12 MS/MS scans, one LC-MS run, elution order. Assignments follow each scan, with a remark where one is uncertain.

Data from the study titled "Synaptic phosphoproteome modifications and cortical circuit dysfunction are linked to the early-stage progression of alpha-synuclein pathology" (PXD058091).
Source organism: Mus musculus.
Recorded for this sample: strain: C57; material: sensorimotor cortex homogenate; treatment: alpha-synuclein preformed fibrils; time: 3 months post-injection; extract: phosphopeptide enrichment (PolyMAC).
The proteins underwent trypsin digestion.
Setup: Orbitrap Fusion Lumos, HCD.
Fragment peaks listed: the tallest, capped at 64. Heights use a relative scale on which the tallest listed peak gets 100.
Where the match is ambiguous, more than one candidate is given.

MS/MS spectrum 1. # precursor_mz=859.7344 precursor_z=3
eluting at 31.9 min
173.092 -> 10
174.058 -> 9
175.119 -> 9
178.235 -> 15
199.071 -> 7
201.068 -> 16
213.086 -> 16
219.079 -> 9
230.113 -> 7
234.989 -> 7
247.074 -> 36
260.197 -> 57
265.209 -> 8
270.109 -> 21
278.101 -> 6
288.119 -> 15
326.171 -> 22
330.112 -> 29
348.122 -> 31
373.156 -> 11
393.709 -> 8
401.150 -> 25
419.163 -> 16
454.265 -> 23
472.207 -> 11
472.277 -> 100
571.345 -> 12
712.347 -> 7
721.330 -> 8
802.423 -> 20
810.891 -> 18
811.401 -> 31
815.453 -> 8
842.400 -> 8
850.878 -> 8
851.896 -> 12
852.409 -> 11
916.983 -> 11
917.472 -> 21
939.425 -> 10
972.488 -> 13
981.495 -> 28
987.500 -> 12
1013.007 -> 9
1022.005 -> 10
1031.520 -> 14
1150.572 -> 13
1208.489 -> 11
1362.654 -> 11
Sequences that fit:
#1 MDTAVETQPTC[Carbamidomethyl]RS[Phospho]PSHKVPDLK: 0.55
#2 MDTAVETQPTC[Carbamidomethyl]RSPS[Phospho]HKVPDLK: 0.25
#3 MDTAVETQPT[Phospho]C[Carbamidomethyl]RSPSHKVPDLK: 0.10
Fragment annotation for the leading candidate: 173.092 is internal TA, 213.086 is internal PD, 219.079 is a2+, 230.113 is internal TQ, 247.074 is b2+, 260.197 is y2+, 270.109 is internal DTA-H2O, 288.119 is internal DTA, 326.171 is internal PDL, 330.112 is b3-H2O+, 348.122 is b3+, 401.150 is b4-H2O+, 419.163 is b4+, 454.265 is y4-H2O+, 472.277 is y4+, 571.345 is y5+, 802.423 is y14-H3PO4++, 842.400 is y14-H2O++, 916.983 is y16-H3PO4++, 981.495 is y17-H3PO4++

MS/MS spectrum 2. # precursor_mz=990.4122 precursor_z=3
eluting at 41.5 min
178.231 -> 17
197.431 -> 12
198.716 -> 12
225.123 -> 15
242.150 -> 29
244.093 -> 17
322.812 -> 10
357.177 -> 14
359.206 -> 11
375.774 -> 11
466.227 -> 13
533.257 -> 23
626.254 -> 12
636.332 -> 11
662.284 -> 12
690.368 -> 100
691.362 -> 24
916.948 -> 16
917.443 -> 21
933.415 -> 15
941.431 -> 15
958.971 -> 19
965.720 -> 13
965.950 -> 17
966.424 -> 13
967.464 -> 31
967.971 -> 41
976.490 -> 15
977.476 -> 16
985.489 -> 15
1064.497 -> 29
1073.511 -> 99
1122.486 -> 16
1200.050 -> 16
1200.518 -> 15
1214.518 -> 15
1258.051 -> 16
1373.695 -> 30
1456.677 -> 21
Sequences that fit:
#1 LQDSS[Phospho]DPDTGSEEEVSSRLS[Phospho]PPHSPR: 0.40
#2 LQDS[Phospho]SDPDTGSEEEVSSRLS[Phospho]PPHSPR: 0.15
#3 LQDSS[Phospho]DPDTGS[Phospho]EEEVSSRLSPPHSPR: 0.10
#4 LQDSS[Phospho]DPDTGSEEEVSS[Phospho]RLSPPHSPR: 0.05
#5 anything else: 0.30
Fragment annotation for the leading candidate: 225.123 is b2-NH3+, 242.150 is b2+, 244.093 is internal QD, 357.177 is b3+, 359.206 is y3+, 690.368 is y6+, 916.948 is y17-H3PO4++, 917.443 is y17-H3PO4++ isotope, 965.950 is y17++, 967.464 is y18-H3PO4++, 967.971 is y18-H3PO4++ isotope, 1073.511 is y20-H3PO4++, 1122.486 is y20++, 1214.518 is y22-H3PO4++, 1258.051 is y23-H3PO4++

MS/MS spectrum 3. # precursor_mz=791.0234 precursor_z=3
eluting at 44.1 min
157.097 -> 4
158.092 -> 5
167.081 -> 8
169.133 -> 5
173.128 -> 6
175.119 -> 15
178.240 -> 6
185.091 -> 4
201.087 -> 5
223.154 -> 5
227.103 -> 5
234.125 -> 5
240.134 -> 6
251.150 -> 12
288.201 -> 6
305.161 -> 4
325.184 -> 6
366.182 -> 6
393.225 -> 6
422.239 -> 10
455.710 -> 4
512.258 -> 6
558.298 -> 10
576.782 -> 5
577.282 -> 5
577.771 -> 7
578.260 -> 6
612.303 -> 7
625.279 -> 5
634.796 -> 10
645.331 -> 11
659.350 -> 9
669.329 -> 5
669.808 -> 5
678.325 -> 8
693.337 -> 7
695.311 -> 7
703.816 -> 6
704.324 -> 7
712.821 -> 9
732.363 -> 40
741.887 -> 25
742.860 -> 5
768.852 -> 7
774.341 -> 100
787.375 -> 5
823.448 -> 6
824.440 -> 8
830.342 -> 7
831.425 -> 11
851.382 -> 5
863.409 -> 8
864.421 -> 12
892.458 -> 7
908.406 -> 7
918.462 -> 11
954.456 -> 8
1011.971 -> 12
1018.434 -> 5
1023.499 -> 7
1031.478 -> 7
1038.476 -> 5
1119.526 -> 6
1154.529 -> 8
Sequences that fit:
#1 IHDLREQMMNSSVSSGS[Phospho]GSLR: 0.45
#2 IHDLREQMMNSSVSSGSGS[Phospho]LR: 0.45
#3 IHDLREQMMNSSVSS[Phospho]GSGSLR: 0.10
Fragment annotation for the leading candidate: 158.092 is y1-NH3+, 175.119 is y1+, 223.154 is a2+, 240.134 is b4++, 251.150 is b2+, 288.201 is y2+, 366.182 is b3+, 512.258 is b8++, 558.298 is y6-H3PO4+, 577.771 is b9++, 634.796 is b10++, 645.331 is y7-H3PO4+, 669.808 is b11-NH3++, 678.325 is b11++, 712.821 is b12-H2O++, 732.363 is y8-H3PO4+, 830.342 is y8+, 831.425 is y9-H3PO4+, 892.458 is b7+, 918.462 is y10-H3PO4+, 954.456 is y18-H3PO4++, 1011.971 is y19-H3PO4++, 1023.499 is b8+, 1119.526 is y12-H3PO4+, 1154.529 is b9+

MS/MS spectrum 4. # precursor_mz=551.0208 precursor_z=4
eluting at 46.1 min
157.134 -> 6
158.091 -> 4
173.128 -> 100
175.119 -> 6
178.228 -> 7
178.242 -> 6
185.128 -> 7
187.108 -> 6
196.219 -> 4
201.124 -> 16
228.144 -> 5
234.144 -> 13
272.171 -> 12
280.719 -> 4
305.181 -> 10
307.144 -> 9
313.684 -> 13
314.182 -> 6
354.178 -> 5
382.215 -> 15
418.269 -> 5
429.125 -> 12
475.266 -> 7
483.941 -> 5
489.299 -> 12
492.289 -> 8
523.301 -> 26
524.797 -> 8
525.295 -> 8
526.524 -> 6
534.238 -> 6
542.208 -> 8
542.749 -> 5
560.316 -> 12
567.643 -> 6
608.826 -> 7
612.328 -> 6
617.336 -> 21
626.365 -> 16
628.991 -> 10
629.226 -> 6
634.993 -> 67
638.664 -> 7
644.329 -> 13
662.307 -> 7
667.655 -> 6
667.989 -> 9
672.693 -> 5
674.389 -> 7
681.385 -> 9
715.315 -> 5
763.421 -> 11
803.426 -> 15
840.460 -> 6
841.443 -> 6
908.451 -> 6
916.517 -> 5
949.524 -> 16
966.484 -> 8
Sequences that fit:
#1 SLS[Phospho]DEDLKNAVSVHHALASK: 0.95
#2 S[Phospho]LSDEDLKNAVSVHHALASK: 0.05
Fragment annotation for the leading candidate: 157.134 is internal AL-CO, 173.128 is a2+, 185.128 is internal AL, 187.108 is internal VS, 201.124 is b2+, 234.144 is y2+, 305.181 is y3+, 313.684 is y6++, 314.182 is internal KNA, 382.215 is y7++, 418.269 is y4+, 475.266 is y9++, 489.299 is y5+, 492.289 is y14+++, 524.797 is y10++, 525.295 is y10++ isotope, 526.524 is precursor-H3PO4++++, 560.316 is y11++, 608.826 is y12-NH3++, 617.336 is y12++, 626.365 is y6+, 667.655 is y18+++, 667.989 is y18+++ isotope, 681.385 is y13++, 763.421 is y7+, 949.524 is y9+

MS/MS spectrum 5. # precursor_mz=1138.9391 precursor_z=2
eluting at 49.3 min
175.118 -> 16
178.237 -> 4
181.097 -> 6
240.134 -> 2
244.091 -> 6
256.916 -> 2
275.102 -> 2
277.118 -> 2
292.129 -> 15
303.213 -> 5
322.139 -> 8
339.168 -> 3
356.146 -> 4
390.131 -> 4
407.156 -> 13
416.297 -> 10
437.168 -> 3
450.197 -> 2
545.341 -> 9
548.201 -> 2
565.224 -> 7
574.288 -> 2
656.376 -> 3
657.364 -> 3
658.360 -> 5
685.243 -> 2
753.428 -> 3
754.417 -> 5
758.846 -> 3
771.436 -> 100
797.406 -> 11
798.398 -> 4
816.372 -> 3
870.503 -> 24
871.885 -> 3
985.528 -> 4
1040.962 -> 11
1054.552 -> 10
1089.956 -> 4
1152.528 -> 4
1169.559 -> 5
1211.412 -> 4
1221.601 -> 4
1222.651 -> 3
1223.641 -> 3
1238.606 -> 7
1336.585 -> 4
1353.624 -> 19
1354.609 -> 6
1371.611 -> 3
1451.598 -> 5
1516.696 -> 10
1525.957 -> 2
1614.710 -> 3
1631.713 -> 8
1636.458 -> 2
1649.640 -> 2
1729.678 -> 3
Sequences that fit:
#1 SAYQDYDS[Phospho]DS[Phospho]DVPEELKR: 0.85
#2 SAYQDY[Phospho]DSDS[Phospho]DVPEELKR: 0.15
Fragment annotation for the leading candidate: 175.118 is y1+, 244.091 is internal QD, 292.129 is internal YQ, 303.213 is y2+, 322.139 is b3+, 356.146 is internal PEE, 407.156 is internal YQD, 416.297 is y3+, 450.197 is b4+, 545.341 is y4+, 548.201 is b5-NH3+, 565.224 is b5+, 656.376 is y5-H2O+, 753.428 is y6-H2O+, 771.436 is y6+, 870.503 is y7+, 985.528 is y8+, 1054.552 is y9-H3PO4+, 1152.528 is y9+, 1336.585 is y11-H3PO4+, 1451.598 is y12-H3PO4+, 1729.678 is y14-H3PO4+

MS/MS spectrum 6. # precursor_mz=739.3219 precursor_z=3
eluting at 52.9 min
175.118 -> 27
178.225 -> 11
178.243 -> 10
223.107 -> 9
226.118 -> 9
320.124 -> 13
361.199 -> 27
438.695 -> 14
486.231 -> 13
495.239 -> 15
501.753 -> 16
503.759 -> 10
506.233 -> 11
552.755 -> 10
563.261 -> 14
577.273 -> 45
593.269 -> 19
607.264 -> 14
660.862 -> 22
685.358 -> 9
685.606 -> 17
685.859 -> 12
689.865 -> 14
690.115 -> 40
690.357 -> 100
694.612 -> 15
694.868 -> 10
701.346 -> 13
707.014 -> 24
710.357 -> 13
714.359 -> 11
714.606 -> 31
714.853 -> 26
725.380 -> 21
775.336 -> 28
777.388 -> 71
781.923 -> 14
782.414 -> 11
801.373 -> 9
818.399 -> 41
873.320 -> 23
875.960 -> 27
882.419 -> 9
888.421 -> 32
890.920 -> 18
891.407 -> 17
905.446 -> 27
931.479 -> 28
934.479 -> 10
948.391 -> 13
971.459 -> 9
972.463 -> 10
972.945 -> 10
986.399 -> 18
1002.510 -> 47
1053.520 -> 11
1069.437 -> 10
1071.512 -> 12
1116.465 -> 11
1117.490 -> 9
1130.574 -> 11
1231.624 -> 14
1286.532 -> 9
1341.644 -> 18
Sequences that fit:
#1 SSYSSQHGGGVS[Phospho]PQSLSEWR: 0.98
Fragment annotation: 175.118 is y1+, 226.118 is internal PQ, 320.124 is b3-H2O+, 361.199 is y2+, 501.753 is y8++, 577.273 is y4+, 607.264 is b13-H3PO4++, 690.357 is y5+, 777.388 is y6+, 888.421 is y7-NH3+, 890.920 is y17-H3PO4++, 905.446 is y7+, 948.391 is b10+, 972.463 is y18-H3PO4++, 1002.510 is y8+, 1071.512 is y9-H3PO4+, 1116.465 is b12-H3PO4+, 1341.644 is y13-H3PO4+

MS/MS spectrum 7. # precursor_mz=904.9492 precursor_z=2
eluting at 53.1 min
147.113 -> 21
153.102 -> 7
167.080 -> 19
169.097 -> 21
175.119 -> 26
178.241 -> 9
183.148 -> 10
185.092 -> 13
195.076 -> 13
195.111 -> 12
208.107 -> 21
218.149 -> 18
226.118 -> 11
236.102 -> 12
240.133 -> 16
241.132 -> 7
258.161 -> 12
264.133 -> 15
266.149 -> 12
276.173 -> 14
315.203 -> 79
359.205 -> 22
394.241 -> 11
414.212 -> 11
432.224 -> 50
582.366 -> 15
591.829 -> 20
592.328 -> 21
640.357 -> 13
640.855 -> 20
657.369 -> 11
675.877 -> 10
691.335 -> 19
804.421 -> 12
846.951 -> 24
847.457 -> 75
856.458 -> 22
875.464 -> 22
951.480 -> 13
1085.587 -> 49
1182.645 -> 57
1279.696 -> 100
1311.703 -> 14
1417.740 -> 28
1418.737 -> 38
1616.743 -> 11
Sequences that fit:
#1 KFSS[Phospho]PPPLAIGTSSPSR: 0.80
#2 KFS[Phospho]SPPPLAIGTSSPSR: 0.15
Fragment annotation for the leading candidate: 167.080 is internal SP-H2O, 175.119 is y1+, 185.092 is internal SP, 195.111 is internal PP, 258.161 is b2-H2O+, 276.173 is b2+, 359.205 is y3+, 432.224 is b4-H3PO4+, 591.829 is y12++, 592.328 is y12++ isotope, 640.357 is y13++, 691.335 is y7+, 804.421 is y8+, 875.464 is y9+, 1085.587 is y11+, 1182.645 is y12+, 1279.696 is y13+, 1616.743 is b16-H2O+

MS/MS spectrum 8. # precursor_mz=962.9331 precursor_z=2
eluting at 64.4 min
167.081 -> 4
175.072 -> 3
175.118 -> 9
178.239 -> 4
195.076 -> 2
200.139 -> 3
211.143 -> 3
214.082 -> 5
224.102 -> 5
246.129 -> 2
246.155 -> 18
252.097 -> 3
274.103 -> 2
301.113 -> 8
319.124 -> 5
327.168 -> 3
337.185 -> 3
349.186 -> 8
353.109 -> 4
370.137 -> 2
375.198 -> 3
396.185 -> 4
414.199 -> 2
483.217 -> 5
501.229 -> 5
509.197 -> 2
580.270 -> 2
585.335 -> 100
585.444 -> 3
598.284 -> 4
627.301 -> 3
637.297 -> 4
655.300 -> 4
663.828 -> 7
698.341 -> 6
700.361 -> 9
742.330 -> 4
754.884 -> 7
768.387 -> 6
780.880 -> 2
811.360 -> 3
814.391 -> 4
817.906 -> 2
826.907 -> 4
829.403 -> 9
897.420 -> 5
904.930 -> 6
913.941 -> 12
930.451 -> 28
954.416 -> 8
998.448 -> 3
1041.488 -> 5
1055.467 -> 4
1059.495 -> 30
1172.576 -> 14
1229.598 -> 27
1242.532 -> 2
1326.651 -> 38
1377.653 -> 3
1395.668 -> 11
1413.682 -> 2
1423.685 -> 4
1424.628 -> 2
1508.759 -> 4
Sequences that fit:
#1 SSGSLS[Phospho]PGLETEDPLEAR: 0.99
Fragment annotation: 175.072 is b2+, 175.118 is y1+, 211.143 is internal PL, 214.082 is b3-H2O+, 246.155 is y2+, 301.113 is b4-H2O+, 319.124 is b4+, 375.198 is y3+, 414.199 is b5-H2O+, 501.229 is b6-H3PO4+, 585.335 is y5+, 598.284 is b7-H3PO4+, 627.301 is internal PGLETE, 655.300 is b8-H3PO4+, 663.828 is y12++, 698.341 is y13-H3PO4++, 700.361 is y6+, 754.884 is y14-H3PO4++, 768.387 is b9-H3PO4+, 826.907 is y16-H3PO4++, 829.403 is y7+, 913.941 is precursor-H3PO4++, 930.451 is y8+, 954.416 is precursor-NH3++, 1041.488 is y9-H2O+, 1059.495 is y9+, 1172.576 is y10+, 1229.598 is y11+, 1326.651 is y12+, 1395.668 is y13-H3PO4+, 1508.759 is y14-H3PO4+

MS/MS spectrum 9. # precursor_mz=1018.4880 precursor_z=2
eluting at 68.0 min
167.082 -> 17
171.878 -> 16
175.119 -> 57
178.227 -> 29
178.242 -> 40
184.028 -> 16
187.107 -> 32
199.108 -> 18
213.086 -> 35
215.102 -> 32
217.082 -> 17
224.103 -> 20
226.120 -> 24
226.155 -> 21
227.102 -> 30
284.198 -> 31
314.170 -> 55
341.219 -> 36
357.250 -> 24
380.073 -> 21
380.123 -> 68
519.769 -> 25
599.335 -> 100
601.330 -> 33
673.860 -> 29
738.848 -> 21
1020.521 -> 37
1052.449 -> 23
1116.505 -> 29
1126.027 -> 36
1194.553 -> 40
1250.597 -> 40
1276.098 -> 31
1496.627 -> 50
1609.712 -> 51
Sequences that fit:
#1 DVVLIDDDVEC[Carbamidomethyl]TMVEKR: 0.90
Fragment annotation: 175.119 is y1+, 187.107 is a2+, 215.102 is b2+, 314.170 is b3+, 1496.627 is y12+, 1609.712 is y13+

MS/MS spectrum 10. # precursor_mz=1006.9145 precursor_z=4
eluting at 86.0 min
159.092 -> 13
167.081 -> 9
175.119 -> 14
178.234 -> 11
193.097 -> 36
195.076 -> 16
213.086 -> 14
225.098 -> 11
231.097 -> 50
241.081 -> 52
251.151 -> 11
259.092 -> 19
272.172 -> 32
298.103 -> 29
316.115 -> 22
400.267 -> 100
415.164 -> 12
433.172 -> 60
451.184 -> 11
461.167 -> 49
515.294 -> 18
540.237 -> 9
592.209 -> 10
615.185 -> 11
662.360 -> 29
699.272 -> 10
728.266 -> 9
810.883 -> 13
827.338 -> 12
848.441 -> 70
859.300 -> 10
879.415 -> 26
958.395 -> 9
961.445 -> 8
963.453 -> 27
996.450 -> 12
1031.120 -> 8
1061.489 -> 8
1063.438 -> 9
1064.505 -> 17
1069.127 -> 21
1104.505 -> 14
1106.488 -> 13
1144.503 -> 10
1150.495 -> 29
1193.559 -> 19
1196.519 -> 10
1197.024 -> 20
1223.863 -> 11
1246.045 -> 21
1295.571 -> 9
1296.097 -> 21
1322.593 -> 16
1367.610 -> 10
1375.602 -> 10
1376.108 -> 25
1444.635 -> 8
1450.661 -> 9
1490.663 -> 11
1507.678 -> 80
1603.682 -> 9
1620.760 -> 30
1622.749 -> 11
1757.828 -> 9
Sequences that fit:
#1 EEGYMLDDSHC[Carbamidomethyl]VVS[Phospho]DSEAYHLGQEETDWFDKPR: 0.85
#2 EEGYMLDDSHC[Carbamidomethyl]VVSDS[Phospho]EAYHLGQEETDWFDKPR: 0.10
Fragment annotation for the leading candidate: 159.092 is immonium W, 175.119 is y1+, 225.098 is internal SH, 231.097 is a2+, 241.081 is b2-H2O+, 251.151 is internal HL, 259.092 is b2+, 272.172 is y2+, 298.103 is b3-H2O+, 316.115 is b3+, 400.267 is y3+, 451.184 is internal SEAY, 461.167 is b4-H2O+, 515.294 is y4+, 592.209 is b5-H2O+, 662.360 is y5+, 810.883 is y13++, 848.441 is y6+, 879.415 is y14++, 1064.505 is y8+, 1104.505 is y18++, 1193.559 is y9+, 1196.519 is y20-H3PO4++, 1197.024 is y20-H3PO4++ isotope, 1246.045 is y21-H3PO4++, 1322.593 is y10+, 1375.602 is y23-H3PO4++, 1376.108 is y23-H3PO4++ isotope, 1450.661 is y11+, 1490.663 is y12-NH3+, 1507.678 is y12+, 1620.760 is y13+, 1757.828 is y14+

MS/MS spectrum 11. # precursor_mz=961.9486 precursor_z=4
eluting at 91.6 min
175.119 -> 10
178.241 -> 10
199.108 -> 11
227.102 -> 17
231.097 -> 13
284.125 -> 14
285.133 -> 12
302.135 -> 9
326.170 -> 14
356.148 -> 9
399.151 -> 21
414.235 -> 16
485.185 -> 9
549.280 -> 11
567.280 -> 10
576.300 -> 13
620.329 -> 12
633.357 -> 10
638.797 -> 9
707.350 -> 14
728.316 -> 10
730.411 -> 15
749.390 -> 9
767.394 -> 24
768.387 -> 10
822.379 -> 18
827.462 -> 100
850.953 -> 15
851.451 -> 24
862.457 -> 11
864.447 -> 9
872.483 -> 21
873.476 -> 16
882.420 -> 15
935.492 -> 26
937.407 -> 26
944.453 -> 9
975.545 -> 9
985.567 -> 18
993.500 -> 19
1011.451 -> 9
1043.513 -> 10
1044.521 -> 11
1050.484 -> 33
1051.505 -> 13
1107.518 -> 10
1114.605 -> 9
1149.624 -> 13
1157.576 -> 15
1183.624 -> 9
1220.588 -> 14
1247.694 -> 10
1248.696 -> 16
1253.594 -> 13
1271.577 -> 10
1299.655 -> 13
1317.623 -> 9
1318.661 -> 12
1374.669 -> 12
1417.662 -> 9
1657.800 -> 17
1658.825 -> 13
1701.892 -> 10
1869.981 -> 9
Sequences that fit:
#1 LAS[Phospho]PS[Phospho]GSTSSGLEVVAPEVTSAPVSGPGILDDSATIC[Carbamidomethyl]R: 0.10
#2 LAS[Phospho]PSGS[Phospho]TSSGLEVVAPEVTSAPVSGPGILDDSATIC[Carbamidomethyl]R: 0.10
#3 LAS[Phospho]PSGSTS[Phospho]SGLEVVAPEVTSAPVSGPGILDDSATIC[Carbamidomethyl]R: 0.10
#4 LAS[Phospho]PSGSTSS[Phospho]GLEVVAPEVTSAPVSGPGILDDSATIC[Carbamidomethyl]R: 0.10
#5 anything else: 0.60
Fragment annotation for the leading candidate: 175.119 is y1+, 549.280 is y4+, 620.329 is y5+, 707.350 is y6+, 822.379 is y7+, 937.407 is y8+, 1050.484 is y9+, 1220.588 is y11+, 1299.655 is y12-H2O+, 1317.623 is y12+, 1374.669 is y13+, 1657.800 is y16+
Likely interfering peptide: KGSITSVQAIYVPADDLTDPAPATTFAHLDATTVLSR, charge 4, m/z 961.50; its peaks: 862.457 is y8+, 872.483 is b9+, 975.545 is y9+, 985.567 is b10+, 1247.694 is b12+

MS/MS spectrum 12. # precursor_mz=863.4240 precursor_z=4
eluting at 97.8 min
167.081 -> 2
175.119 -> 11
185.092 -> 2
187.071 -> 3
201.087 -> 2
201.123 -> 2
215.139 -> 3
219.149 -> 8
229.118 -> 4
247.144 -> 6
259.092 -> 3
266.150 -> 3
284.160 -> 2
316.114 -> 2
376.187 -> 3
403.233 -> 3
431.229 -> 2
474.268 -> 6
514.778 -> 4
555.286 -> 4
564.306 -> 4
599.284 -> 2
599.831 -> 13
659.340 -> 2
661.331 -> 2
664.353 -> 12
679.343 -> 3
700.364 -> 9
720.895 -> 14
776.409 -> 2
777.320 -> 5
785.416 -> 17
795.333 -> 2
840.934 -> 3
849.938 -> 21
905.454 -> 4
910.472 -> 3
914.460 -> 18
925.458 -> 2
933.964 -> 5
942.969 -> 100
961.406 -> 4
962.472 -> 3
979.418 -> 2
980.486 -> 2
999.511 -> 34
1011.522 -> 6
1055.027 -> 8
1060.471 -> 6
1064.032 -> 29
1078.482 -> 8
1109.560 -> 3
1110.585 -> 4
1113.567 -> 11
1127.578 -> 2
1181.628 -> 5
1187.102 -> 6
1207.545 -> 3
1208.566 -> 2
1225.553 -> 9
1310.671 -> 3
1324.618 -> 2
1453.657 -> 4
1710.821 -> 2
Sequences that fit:
#1 AEKTS[Phospho]PTPSVFVELGEEELEAVTARPEAVER: 0.75
#2 AEKT[Phospho]SPTPSVFVELGEEELEAVTARPEAVER: 0.15
#3 AEKTSPT[Phospho]PSVFVELGEEELEAVTARPEAVER: 0.05
Fragment annotation for the leading candidate: 167.081 is internal PS-H2O, 175.119 is y1+, 185.092 is internal PS, 187.071 is internal GE, 201.087 is b2+, 201.123 is internal VT, 219.149 is internal VF-CO, 229.118 is internal VE, 247.144 is internal VF, 259.092 is internal EE, 266.150 is internal PSV-H2O, 284.160 is internal PSV, 316.114 is internal GEE, 376.187 is internal FVE, 403.233 is y3+, 431.229 is internal PSVF, 474.268 is y4+, 514.778 is y9++, 599.831 is y11++, 659.340 is internal PSVFVE, 664.353 is y12++, 700.364 is y6+, 720.895 is y13++, 776.409 is y14-H2O++, 777.320 is b7-H2O+, 785.416 is y14++, 795.333 is b7+, 840.934 is y15-H2O++, 849.938 is y15++, 905.454 is y16-H2O++, 910.472 is y8-NH3+, 914.460 is y16++, 933.964 is y17-H2O++, 942.969 is y17++, 961.406 is b9-H2O+, 979.418 is b9+, 999.511 is y18++, 1011.522 is y9-NH3+, 1055.027 is y19-H2O++, 1060.471 is b10-H2O+, 1064.032 is y19++, 1078.482 is b10+, 1110.585 is y10-NH3+, 1113.567 is y20++, 1127.578 is b11-H3PO4+, 1181.628 is y11-NH3+, 1187.102 is y21++, 1207.545 is b11-H2O+, 1225.553 is b11+, 1310.671 is y12-NH3+, 1324.618 is b12+, 1453.657 is b13+